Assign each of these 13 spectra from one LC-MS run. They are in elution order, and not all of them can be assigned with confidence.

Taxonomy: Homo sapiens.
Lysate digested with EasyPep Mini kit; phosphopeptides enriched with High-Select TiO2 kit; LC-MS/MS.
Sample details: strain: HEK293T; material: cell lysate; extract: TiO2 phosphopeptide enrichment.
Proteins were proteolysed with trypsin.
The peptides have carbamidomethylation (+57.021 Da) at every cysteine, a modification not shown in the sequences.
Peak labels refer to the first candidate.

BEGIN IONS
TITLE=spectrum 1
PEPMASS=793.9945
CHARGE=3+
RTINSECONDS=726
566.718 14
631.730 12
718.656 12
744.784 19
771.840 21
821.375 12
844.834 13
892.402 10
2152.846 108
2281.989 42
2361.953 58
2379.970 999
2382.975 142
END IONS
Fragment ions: b13++ 744.784, y8 821.375, b15++ 844.834, y9 892.402, y20 2152.846, parent 2379.970
Best match: LNPHRESDGAS[Phospho]DEAEESGSQGK
Reliability: very low
Other possibilities: LNPHRES[Phospho]DGASDEAEESGSQGK (very low)
Too few site-determining ions to place the modification firmly.

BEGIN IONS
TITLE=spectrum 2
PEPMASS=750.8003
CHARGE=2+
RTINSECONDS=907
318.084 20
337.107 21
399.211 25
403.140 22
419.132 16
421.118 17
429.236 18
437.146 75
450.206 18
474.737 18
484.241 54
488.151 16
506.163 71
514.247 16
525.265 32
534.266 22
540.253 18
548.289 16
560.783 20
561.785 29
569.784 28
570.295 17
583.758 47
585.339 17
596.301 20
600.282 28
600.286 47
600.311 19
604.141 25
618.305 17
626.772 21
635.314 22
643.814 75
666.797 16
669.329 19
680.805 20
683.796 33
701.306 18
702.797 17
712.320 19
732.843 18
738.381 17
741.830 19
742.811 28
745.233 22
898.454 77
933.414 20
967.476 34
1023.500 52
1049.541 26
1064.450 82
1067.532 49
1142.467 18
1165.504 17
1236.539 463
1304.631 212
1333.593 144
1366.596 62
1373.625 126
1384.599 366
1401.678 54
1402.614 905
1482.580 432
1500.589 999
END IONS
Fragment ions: b3-H2O 318.084, y3 399.211, b4-H2O 419.132, b4 437.146, b5-H3PO4 506.163, y10-H3PO4++ 534.266, y11-H3PO4++ 569.784, y5 600.286, b5 604.141, y12-H3PO4++ 618.305, y9 1064.450, y10-H3PO4 1067.532, y10 1165.504, y11 1236.539, y12 1333.593, parent 1500.589
Best match: S[Phospho]PATS[Phospho]PISSNSHR
Reliability: high
Other possibilities: S[Phospho]PATSPIS[Phospho]SNSHR (very low)
Too few site-determining ions to place the modification firmly.
Molecular formula: C54H91N19O27P2
Mass error: +3.6 ppm

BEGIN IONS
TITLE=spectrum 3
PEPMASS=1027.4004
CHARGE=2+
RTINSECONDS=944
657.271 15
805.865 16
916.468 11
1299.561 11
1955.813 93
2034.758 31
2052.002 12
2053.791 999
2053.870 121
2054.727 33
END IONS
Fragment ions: b6-H3PO4 657.271, y14-H3PO4++ 805.865, y8 916.468, y11 1299.561, parent 2053.791
Best match: SEEIS[Phospho]ES[Phospho]ESEETNAPKK
Reliability: very low
Other possibilities: SEEIS[Phospho]ESES[Phospho]EETNAPKK (very low); S[Phospho]EEISES[Phospho]ESEETNAPKK (very low); S[Phospho]EEISESES[Phospho]EETNAPKK (very low)
Too few site-determining ions to place the modification firmly.

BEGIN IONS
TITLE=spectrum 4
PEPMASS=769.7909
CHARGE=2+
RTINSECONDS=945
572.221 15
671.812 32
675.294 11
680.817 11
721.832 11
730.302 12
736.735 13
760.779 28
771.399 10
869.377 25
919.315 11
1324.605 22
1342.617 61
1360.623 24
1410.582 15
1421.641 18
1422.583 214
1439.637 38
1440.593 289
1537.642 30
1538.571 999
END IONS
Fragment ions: b5-H3PO4 572.221, parent-H2O++ 760.779, y7-H3PO4 771.399, y7 869.377, parent 1538.571
Best match: GRECS[Phospho]PTSS[Phospho]LER
Reliability: very low
Other possibilities: GRECS[Phospho]PTS[Phospho]SLER (very low); GRECS[Phospho]PT[Phospho]SSLER (very low)
Too few site-determining ions to place the modification firmly.

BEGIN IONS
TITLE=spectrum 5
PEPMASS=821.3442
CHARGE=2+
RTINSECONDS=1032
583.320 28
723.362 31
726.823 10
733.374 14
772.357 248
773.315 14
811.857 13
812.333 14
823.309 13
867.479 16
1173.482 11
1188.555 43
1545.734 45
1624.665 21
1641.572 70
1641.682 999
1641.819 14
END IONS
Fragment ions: y5 583.320, parent-H3PO4++ 772.357, parent-H2O++ 812.333, y8 867.479, b12-H3PO4 1173.482, y11 1188.555, parent 1641.682
Best match: TANS[Phospho]PGS[Phospho]GARPDPVR
Reliability: moderate
Other possibilities: T[Phospho]ANSPGS[Phospho]GARPDPVR (very low)
Too few site-determining ions to place the modification firmly.

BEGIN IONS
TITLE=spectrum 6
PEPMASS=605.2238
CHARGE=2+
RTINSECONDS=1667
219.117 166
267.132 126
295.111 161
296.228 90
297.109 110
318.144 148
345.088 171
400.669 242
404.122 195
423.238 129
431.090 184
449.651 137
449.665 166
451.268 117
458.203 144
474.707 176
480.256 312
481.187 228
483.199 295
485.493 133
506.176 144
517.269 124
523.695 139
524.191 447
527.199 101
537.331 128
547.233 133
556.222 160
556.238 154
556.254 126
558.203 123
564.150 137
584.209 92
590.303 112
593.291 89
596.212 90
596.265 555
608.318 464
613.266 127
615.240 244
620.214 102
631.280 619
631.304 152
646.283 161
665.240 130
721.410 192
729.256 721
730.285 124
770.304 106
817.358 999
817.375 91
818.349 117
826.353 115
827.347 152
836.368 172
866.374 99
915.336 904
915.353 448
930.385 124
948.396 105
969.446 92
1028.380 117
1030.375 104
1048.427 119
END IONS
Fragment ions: b2 295.111, y7-NH3++ 449.665, y8-H3PO4++ 474.707, b3 481.187, y8++ 523.695, y4 527.199, parent-H3PO4++ 556.238, b4 596.212, y6-H3PO4 631.280, b5-H2O 665.240, y6 729.256, y7-H3PO4 817.358, y7 915.336, y8-H3PO4 948.396, y8-H2O 1028.380
Best match: YMWDSQS[Phospho]GR
Reliability: high
Other possibilities: YMWDS[Phospho]QSGR (very low)
Too few site-determining ions to place the modification firmly.
Molecular formula: C48H69N14O19PS
Mass error: +0.7 ppm

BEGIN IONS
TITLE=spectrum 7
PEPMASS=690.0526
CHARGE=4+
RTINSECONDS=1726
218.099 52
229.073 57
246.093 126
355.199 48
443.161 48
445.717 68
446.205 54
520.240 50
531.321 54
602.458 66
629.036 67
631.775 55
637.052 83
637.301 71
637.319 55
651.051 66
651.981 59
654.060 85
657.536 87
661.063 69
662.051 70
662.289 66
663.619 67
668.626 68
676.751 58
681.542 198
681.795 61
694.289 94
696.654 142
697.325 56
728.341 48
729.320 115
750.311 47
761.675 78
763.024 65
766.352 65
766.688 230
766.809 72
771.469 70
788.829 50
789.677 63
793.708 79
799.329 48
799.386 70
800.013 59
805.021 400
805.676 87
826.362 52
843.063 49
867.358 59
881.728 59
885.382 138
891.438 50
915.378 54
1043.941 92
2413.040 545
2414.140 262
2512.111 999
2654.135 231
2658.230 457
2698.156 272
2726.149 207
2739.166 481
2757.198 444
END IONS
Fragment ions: a2 218.099, b2 246.093, b4-NH3 443.161, y7++ 445.717, y4 531.321, y19+++ 766.688, y20+++ 805.021, y14++ 867.358, y22+++ 881.728, y20 2413.040, y21-H3PO4 2414.140, y21 2512.111, parent 2757.198
Best match: NMVDLVNTHHLHS[Phospho]SSDDEDDRLK
Reliability: low
Other possibilities: NMVDLVNTHHLHSS[Phospho]SDDEDDRLK (very low); NMVDLVNTHHLHSSS[Phospho]DDEDDRLK (very low)
Too few site-determining ions to place the modification firmly.

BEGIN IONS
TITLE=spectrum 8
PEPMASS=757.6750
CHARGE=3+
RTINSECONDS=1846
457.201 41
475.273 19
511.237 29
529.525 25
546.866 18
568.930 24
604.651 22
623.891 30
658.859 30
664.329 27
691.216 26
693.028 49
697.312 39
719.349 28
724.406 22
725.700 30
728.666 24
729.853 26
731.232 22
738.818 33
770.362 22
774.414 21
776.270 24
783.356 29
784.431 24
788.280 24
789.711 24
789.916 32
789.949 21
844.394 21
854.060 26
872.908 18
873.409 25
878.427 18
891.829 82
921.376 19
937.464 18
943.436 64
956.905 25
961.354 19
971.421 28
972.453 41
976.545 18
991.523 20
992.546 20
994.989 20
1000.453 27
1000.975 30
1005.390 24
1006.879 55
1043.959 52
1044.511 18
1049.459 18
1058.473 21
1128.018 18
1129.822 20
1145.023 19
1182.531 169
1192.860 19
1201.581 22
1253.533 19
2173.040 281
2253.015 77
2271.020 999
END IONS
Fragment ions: b6 457.201, y4 475.273, y21+++ 728.666, y12++ 738.818, y17++ 943.436, b12-H3PO4 991.523, y20-H3PO4++ 994.989, y19++ 1000.453, y20++ 1043.959, y10 1182.531, parent 2271.020
Best match: SPSGGAAGPLLT[Phospho]PSQS[Phospho]LDGSRR
Reliability: very low
Other possibilities: SPSGGAAGPLLT[Phospho]PSQSLDGS[Phospho]RR (very low); SPSGGAAGPLLT[Phospho]PS[Phospho]QSLDGSRR (very low)
Too few site-determining ions to place the modification firmly.

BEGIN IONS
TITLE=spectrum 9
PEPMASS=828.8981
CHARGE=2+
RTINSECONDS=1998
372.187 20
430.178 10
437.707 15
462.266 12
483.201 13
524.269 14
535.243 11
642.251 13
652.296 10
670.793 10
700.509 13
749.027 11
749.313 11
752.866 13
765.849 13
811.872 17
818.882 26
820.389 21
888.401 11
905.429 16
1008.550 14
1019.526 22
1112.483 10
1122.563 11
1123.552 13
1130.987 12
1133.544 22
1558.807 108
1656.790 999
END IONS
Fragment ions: b3 372.187, b4 535.243, b10-NH3++ 642.251, parent-NH3++ 820.389, b7-NH3 888.401, b7 905.429, y9 1122.563, b9 1133.544, parent 1656.790
Best match: KQDYQEILDS[Phospho]PIK
Reliability: high
Other possibilities: none close
Molecular formula: C70H114N17O27P
Mass error: +0.5 ppm

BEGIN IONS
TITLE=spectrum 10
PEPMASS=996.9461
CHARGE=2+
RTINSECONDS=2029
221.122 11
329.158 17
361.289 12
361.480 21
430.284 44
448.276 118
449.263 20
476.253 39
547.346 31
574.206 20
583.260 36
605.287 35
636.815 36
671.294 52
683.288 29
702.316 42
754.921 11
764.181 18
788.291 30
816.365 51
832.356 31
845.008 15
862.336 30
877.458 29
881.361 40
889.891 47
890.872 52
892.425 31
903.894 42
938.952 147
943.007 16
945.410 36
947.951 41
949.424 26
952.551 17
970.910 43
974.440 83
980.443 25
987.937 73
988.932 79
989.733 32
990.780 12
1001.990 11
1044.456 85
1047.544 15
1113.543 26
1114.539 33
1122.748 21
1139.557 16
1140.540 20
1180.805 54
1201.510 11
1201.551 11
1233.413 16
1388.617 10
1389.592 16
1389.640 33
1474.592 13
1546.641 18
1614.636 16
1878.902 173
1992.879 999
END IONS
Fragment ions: y4 448.276, b4 476.253, y5 547.346, b5 605.287, b6-H2O 702.316, y8 877.458, y15-NH3++ 881.361, y15++ 889.891, parent-H3PO4++ 947.951, b8 949.424, parent-H2O++ 987.937, y9 1044.456, y10-H3PO4 1047.544, y12 1388.617, b14-H2O 1614.636, parent 1992.879
Best match: TLNFEDQTS[Phospho]TDNVSITK
Reliability: high
Other possibilities: TLNFEDQTST[Phospho]DNVSITK (very low)
Too few site-determining ions to place the modification firmly.
Molecular formula: C80H130N21O36P
Mass error: +2.6 ppm

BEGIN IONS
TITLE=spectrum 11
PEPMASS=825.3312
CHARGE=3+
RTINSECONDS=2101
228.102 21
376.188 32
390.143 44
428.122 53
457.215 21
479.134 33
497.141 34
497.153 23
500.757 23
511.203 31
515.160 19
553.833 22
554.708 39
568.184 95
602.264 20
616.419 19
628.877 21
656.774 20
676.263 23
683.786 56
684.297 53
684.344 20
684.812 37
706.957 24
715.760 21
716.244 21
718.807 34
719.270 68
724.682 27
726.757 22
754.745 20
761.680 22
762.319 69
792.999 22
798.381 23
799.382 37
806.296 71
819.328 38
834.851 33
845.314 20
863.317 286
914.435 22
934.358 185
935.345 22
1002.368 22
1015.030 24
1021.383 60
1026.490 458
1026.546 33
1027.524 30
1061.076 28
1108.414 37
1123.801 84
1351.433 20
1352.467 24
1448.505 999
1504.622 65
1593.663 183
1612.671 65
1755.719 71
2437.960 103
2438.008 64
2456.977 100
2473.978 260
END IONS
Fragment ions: b3 376.188, y2 390.143, int. PY[Phospho]S 428.122, b8++ 457.215, y9++ 511.203, y10++ 554.708, b11++ 683.786, y12-H2O++ 715.760, y12-NH3++ 716.244, y5 719.270, b7 798.381, y6 806.296, parent-H2O+++ 819.328, b15++ 834.851, y7-H2O 845.314, y7 863.317, y8 934.358, y9 1021.383, b9 1026.490, y10 1108.414, y11 1351.433, y12 1448.505, b14-H2O 1593.663, b16 1755.719, parent 2473.978
Best match: IDFVAHDDIPY[Phospho]SSAGSDDVY[Phospho]K
Reliability: very high
Other possibilities: none close
Molecular formula: C103H150N24O43P2
Mass error: -1.9 ppm

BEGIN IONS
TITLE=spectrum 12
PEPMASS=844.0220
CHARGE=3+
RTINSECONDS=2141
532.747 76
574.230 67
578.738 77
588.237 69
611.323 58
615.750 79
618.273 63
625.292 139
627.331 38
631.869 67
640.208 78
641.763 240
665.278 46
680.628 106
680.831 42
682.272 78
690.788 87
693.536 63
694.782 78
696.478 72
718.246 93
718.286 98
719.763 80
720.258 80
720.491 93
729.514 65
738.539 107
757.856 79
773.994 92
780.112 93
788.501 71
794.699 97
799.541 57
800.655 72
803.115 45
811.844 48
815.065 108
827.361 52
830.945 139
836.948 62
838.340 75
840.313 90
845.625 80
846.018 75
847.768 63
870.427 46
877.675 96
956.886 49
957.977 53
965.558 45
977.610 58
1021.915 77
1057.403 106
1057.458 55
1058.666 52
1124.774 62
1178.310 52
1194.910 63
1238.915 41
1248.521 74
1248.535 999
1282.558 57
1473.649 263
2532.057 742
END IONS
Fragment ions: b5 618.273, b10++ 641.763, parent-NH3+++ 838.340, y15++ 956.886, b8 1057.403, y10 1248.535, y12 1473.649
Best match: DVHHEPVY[Phospho]PQPPFSY[Phospho]SDLSR
Reliability: low
Other possibilities: none close

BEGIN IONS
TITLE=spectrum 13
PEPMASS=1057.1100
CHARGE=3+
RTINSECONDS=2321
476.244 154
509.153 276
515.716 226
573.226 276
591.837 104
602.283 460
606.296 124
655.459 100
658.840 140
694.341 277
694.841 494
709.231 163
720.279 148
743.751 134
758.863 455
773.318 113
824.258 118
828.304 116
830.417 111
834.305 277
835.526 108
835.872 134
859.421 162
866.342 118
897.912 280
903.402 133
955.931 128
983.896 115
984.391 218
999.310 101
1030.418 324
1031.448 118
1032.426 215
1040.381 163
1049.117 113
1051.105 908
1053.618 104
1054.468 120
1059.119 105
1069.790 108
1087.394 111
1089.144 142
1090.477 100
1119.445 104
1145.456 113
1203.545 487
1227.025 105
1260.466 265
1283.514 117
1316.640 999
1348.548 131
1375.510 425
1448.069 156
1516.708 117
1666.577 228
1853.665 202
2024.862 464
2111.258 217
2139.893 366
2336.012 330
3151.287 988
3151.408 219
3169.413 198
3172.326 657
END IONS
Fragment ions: y4 476.244, int. DYDD 509.153, y8++ 515.716, y9++ 573.226, b10++ 602.283, b5 606.296, b12++ 694.341, b13++ 758.863, y6 834.305, b15++ 897.912, y16++ 983.896, y16++ M+1 984.391, y8 1030.418, parent-H2O+++ 1051.105, b9 1090.477, y9 1145.456, b10 1203.545, y10 1260.466, b11 1316.640, y11 1375.510, b13 1516.708, y15 1853.665, b17 2024.862, b18 2139.893, b20 2336.012
Best match: HLEPEPEEEIIAEDYDDDPVDY[Phospho]EATR
Reliability: high
Other possibilities: none close
Molecular formula: C133H194N31O57P
Mass error: +3.4 ppm